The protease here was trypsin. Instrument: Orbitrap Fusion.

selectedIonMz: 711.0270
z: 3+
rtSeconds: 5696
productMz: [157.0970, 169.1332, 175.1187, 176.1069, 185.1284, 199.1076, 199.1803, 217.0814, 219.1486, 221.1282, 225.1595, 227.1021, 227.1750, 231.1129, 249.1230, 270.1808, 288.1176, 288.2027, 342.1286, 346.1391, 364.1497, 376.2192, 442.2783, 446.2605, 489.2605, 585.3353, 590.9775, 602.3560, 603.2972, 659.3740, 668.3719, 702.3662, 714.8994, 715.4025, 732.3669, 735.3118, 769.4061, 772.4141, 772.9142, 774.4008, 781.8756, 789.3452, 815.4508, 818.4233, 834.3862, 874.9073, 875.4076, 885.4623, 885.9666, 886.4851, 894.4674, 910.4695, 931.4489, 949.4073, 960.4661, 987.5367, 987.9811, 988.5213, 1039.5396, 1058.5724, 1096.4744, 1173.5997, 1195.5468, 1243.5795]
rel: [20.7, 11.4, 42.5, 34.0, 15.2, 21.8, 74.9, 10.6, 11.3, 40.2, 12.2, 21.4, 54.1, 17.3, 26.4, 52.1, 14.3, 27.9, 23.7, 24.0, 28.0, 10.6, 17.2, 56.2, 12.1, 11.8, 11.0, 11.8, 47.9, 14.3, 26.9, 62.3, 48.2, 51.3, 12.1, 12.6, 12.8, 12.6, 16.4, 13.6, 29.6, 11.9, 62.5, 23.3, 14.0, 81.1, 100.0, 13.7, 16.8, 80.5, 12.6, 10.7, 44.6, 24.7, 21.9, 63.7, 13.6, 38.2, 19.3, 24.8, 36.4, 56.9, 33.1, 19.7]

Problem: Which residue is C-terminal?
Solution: Arginine, R.

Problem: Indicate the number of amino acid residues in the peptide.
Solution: 19 amino acid residues.

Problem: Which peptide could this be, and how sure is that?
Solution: GVLLGEYRPADADDEIEIR (almost certain)

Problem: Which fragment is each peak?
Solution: 175.1187 (y1), 288.2027 (y2), 659.3740 (y5), 774.4008 (y6), 960.4661 (y8), 1243.5795 (y11), 781.8756 (y13 2+), 874.9073 (y15 2+), 931.4489 (y16 2+), 157.0970 (b2), 270.1808 (b3), 875.4076 (y15 2+ 13C)
Apparently also in the isolation window: LIVFDVDEDTGAK/2 at m/z 711.36, with 227.1750 (b2), 376.2192 (y4), 735.3118 (y7), 834.3862 (y8), 949.4073 (y9), 1096.4744 (y10), 1195.5468 (y11)